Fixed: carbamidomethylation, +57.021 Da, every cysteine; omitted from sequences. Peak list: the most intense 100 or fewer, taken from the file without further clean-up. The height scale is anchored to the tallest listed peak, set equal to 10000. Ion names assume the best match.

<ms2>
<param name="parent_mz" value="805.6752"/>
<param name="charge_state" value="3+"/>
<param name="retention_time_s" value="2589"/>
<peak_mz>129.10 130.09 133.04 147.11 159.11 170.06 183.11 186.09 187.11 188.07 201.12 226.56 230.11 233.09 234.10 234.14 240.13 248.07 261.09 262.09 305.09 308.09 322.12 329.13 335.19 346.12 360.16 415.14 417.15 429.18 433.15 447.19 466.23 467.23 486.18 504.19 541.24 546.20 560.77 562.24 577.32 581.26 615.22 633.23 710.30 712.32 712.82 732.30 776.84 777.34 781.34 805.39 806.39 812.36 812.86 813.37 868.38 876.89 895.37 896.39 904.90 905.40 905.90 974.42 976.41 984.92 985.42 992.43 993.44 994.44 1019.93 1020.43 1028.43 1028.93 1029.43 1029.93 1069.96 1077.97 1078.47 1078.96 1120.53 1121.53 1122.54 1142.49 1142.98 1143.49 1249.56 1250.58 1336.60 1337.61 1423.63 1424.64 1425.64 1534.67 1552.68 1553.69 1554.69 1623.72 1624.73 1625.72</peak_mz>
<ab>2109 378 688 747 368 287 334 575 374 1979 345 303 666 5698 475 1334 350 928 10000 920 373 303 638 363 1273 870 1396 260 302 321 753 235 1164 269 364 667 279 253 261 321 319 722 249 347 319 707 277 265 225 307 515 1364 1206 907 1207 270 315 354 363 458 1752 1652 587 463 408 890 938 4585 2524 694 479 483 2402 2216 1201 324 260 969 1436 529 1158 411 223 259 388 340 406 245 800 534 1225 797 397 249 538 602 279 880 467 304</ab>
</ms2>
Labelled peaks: {"129.10": "y1-H2O", "130.09": "y1-NH3", "133.04": "immonium C(cam)", "147.11": "y1", "159.11": "VS-CO internal", "186.09": "GQ internal", "187.11": "VS internal", "233.09": "a2", "234.10": "a2 13C", "234.14": "y2", "248.07": "SC internal", "261.09": "b2", "262.09": "b2 13C", "305.09": "SCG internal", "335.19": "y3", "346.12": "CGQ internal", "360.16": "b3", "417.15": "CGQA internal", "429.18": "b4-H2O", "433.15": "SCGQ internal", "447.19": "b4", "466.23": "y4", "467.23": "y4 13C", "560.77": "y10++", "581.26": "y5", "710.30": "y6", "712.32": "y13++", "712.82": "y13++ 13C", "776.84": "y14++", "777.34": "y14++ 13C", "781.34": "y7", "812.36": "y15++", "812.86": "y15++ 13C", "813.37": "y15++ 13C2", "895.37": "y8", "896.39": "y17-NH3++", "904.90": "y17++", "905.40": "y17++ 13C", "905.90": "y17++ 13C2", "974.42": "y9-H2O", "976.41": "y18-NH3++", "984.92": "y18++", "985.42": "y18++ 13C", "992.43": "y9", "993.44": "y9 13C", "994.44": "y9 13C2", "1019.93": "y19-NH3++", "1020.43": "y19-NH3++ 13C", "1028.43": "y19++", "1028.93": "y19++ 13C", "1029.43": "y19++ 13C2", "1029.93": "y19++ 13C3", "1077.97": "y20++", "1078.47": "y20++ 13C", "1078.96": "y20++ 13C2", "1120.53": "y10", "1121.53": "y10 13C", "1122.54": "y10 13C2", "1142.49": "y21++", "1249.56": "y11", "1336.60": "y12", "1337.61": "y12 13C", "1423.63": "y13", "1424.64": "y13 13C", "1425.64": "y13 13C2", "1534.67": "y14-H2O", "1552.68": "y14", "1553.69": "y14 13C", "1554.69": "y14 13C2", "1623.72": "y15", "1624.73": "y15 13C", "1625.72": "y15 13C2"}
Proposed sequence: MEVSCGQAESSEKPNAEDMTSK (high)
Chemical formula: C94H155N27O41S3 | Theoretical neutral mass: 2414.0036 Da | Error: +0.1 ppm | Intensity explained: 84% | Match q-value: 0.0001

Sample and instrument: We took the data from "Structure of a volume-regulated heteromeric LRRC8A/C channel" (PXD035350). The study covers Homo sapiens and Mus musculus. Protease for the digest: trypsin. Tandem mass spectra were obtained on Orbitrap Exploris 480.